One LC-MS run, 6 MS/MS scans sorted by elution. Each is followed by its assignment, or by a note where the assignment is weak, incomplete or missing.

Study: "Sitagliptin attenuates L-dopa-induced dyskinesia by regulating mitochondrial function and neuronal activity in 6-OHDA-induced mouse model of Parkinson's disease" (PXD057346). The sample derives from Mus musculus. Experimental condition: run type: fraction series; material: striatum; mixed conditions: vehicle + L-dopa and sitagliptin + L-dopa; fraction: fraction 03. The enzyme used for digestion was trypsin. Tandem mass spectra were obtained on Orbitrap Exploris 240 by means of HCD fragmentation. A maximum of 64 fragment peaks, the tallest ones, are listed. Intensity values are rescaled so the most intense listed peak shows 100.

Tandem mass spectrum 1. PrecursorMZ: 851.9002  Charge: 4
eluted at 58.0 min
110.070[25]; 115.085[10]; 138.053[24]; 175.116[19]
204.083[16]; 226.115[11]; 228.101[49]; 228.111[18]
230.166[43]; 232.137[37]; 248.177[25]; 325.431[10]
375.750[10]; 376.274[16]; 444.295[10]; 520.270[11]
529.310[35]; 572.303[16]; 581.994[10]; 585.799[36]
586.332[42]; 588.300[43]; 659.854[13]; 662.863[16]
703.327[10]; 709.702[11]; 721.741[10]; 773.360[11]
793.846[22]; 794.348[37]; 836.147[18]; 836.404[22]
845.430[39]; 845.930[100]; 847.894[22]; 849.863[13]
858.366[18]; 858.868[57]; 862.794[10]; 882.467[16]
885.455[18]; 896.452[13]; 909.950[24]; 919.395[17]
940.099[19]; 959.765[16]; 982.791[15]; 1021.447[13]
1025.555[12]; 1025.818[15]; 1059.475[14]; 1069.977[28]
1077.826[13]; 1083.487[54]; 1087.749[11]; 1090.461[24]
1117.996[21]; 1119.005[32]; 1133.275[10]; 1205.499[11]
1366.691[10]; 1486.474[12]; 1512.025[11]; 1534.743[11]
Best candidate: (+229.16)-GLEGPW(+15.99)ERPPPLDEPQRDGNSEDQVEGR
Posterior probability: 0.35
Annotated peaks: y1 (175.116); y2 (232.137); y5 (588.300); y6 (703.327); y8 (919.395); y10 (1090.461); y14^2+ (793.846); y15^2+ (858.366); y20^2+ (1117.996); b3 (529.310); b4 (586.332); b6 (885.455); b8^2+ (585.799); b13^2+ (845.430); b14^2+ (909.950); y15-NH3^2+ (849.863); internal PPPLD (520.270); whole tag (230.166); y14^2+ iso1 (794.348)

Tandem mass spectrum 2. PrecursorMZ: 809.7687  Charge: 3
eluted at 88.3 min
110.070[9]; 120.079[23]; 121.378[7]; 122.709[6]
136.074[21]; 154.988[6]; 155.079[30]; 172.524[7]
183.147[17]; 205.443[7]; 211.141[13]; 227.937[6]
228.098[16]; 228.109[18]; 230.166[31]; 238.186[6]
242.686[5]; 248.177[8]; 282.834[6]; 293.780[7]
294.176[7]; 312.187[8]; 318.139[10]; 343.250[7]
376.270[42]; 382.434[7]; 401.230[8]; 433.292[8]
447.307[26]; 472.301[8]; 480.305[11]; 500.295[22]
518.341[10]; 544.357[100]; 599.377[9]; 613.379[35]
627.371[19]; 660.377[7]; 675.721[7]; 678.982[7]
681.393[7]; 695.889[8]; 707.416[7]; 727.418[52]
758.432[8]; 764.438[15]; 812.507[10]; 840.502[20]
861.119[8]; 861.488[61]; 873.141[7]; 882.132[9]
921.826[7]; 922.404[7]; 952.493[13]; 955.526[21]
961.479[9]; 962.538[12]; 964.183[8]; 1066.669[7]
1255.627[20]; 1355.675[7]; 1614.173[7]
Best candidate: (+229.16)-GNVLNLN(+0.98)GAGDPLTPGYPAK(+229.16)
Posterior probability: 0.90
Bond coverage: 14 of 19
Annotated peaks: y1 (376.270); y2 (447.307); y3 (544.357); y4 (707.416); y5 (764.438); y6 (861.488); y7 (962.538); b2 (401.230); b3 (500.295); b4 (613.379); b5 (727.418); b6 (840.502); b7 (955.526); b11 (1255.627); a3 (472.301); a6 (812.507); internal PG (155.079); internal PL-CO (183.147); internal PL (211.141); internal PLT-H2O (294.176); internal PLT (312.187); internal PGY (318.139); imm Y (136.074); whole tag (230.166)

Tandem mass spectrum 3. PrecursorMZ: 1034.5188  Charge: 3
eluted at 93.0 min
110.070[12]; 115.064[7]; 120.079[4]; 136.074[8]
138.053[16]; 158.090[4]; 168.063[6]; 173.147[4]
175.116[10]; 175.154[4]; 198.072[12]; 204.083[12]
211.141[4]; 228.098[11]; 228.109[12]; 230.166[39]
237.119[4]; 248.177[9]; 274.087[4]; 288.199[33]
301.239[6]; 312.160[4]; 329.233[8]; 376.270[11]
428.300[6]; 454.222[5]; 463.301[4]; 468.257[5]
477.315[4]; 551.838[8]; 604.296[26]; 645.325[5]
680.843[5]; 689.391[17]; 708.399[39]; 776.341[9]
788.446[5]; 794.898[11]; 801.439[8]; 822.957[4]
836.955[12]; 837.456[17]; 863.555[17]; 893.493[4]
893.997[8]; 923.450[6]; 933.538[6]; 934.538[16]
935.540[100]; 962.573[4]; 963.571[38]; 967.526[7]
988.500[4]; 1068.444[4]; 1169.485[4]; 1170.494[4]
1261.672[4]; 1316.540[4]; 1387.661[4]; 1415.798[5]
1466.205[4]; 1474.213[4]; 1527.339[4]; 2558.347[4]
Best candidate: (+229.16)-VVTEK(+229.16)SPTDWALFTYEGN(+0.98)SNDIR
Posterior probability: 0.98
Bond coverage: 13 of 22
Annotated peaks: y1 (175.116); y2 (288.199); y5 (604.296); y7 (776.341); y9 (1068.444); y10 (1169.485); b1 (329.233); b2 (428.300); b6^2+ (551.838); b9 (1415.798); b9^2+ (708.399); b10^2+ (801.439); b11^2+ (836.955); b12^2+ (893.493); y1-NH3 (158.090); a1 (301.239); imm F (120.079); imm Y (136.074); whole tag (230.166); b11^2+ iso1 (837.456); b12^2+ iso1 (893.997); y10 iso1 (1170.494)

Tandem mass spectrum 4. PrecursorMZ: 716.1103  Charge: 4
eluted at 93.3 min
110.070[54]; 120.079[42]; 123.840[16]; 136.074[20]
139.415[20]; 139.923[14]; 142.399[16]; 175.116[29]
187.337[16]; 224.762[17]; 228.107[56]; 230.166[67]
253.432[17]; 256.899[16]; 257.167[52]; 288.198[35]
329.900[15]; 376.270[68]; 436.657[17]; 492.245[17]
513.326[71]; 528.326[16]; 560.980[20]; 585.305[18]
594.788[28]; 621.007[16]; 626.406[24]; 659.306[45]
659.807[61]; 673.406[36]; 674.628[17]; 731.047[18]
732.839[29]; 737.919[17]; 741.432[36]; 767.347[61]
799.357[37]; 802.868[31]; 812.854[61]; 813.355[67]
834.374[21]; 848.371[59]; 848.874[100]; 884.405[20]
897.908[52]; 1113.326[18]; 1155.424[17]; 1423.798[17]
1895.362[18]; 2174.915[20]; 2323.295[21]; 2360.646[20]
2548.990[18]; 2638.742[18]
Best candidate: (+229.16)-DGDGRIS(-18.01)FEEFC(+57.02)AVVGGLDIHK(+229.16)
Posterior probability: 0.15
Not ruled out: (+229.16)-D(-18.01)GDGRISFEEFC(+57.02)AVVGGLDIHK(+229.16) (confidence 0.10); (+229.16)-DGD(-18.01)GRISFEEFC(+57.02)AVVGGLDIHK(+229.16) (confidence 0.10)
Too few site-determining ions to place the modification firmly.
Annotated peaks for the first candidate: y1 (376.270); y2 (513.326); y2^2+ (257.167); y3 (626.406); y4 (741.432); b9^2+ (594.788); b10^2+ (659.306); b11^2+ (732.839); b12^2+ (812.854); b13^2+ (848.371); b14^2+ (897.908); imm H (110.070); imm F (120.079); whole tag (230.166); b10^2+ iso1 (659.807); b12^2+ iso1 (813.355); b13^2+ iso1 (848.874)

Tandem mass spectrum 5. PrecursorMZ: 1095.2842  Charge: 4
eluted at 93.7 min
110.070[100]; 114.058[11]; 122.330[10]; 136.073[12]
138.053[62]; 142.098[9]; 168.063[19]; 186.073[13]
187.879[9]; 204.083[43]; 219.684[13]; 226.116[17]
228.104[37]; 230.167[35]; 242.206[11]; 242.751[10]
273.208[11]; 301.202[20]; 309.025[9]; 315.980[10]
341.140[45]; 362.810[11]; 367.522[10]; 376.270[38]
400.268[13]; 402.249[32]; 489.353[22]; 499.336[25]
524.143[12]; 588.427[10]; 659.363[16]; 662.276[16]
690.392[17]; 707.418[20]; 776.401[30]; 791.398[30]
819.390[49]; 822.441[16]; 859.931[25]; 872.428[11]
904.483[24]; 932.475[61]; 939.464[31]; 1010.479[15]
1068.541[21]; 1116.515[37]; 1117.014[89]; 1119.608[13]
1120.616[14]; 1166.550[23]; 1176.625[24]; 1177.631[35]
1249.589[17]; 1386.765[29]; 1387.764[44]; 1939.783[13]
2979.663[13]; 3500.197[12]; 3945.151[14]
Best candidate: (+229.16)-ATPYNYPVPVRDDGNMPDVPSHPQDPLGPSLDW(+31.99)LK(+229.16)
Posterior probability: 0.40
Annotated peaks: y1 (376.270); y2 (489.353); y3 (707.418); y4 (822.441); y7 (1119.608); y8 (1176.625); y10 (1386.765); y14^2+ (932.475); b1 (301.202); b2 (402.249); b5 (776.401); b6 (939.464); b16^2+ (1010.479); b18^2+ (1116.515); y3-NH3 (690.392); b21-NH3^2+ (1249.589); a1 (273.208); internal PQD (341.140); internal PSHPQD (662.276); imm H (110.070); imm Y (136.073); whole tag (230.167); b18^2+ iso1 (1117.014); y7 iso1 (1120.616); y8 iso1 (1177.631); y10 iso1 (1387.764)

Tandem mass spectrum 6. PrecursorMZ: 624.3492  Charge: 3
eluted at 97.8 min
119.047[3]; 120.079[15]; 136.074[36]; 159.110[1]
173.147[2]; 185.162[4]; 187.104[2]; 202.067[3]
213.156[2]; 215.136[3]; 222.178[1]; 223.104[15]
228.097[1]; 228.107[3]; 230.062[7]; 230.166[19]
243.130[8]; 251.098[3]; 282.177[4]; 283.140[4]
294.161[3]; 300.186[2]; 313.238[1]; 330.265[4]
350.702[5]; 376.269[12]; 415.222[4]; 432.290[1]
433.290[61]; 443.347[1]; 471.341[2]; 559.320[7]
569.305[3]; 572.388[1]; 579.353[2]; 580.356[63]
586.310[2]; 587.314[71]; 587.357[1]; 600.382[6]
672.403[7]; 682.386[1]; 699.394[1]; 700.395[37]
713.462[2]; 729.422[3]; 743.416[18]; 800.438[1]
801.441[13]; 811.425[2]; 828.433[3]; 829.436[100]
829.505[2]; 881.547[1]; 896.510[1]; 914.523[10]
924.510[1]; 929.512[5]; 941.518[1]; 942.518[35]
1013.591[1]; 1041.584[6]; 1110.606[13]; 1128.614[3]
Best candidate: (+229.16)-EK(+100.02)LELVSYFGK(+229.16)
Posterior probability: 0.90
Bond coverage: 9 of 10
Annotated peaks: y1 (376.269); y2 (433.290); y3 (580.356); y4 (743.416); y6 (929.512); b2 (587.314); b2^2+ (294.161); b3 (700.395); b3^2+ (350.702); b4 (829.436); b4^2+ (415.222); b5 (942.518); b6 (1041.584); b7 (1128.614); b2-H2O (569.305); b3-H2O (682.386); b4-H2O (811.425); b5-H2O (924.510); b7-H2O (1110.606); a2 (559.320); a3 (672.403); a4 (801.441); a5 (914.523); a6 (1013.591); internal VS-CO (159.110); internal LV-CO (185.162); internal VS (187.104); internal LV (213.156); internal LE-CO (215.136); internal SY-CO (223.104); internal LE (243.130); internal SY (251.098); internal LVS-H2O (282.177); internal LVS (300.186); imm F (120.079); imm Y (136.074); whole tag (230.166)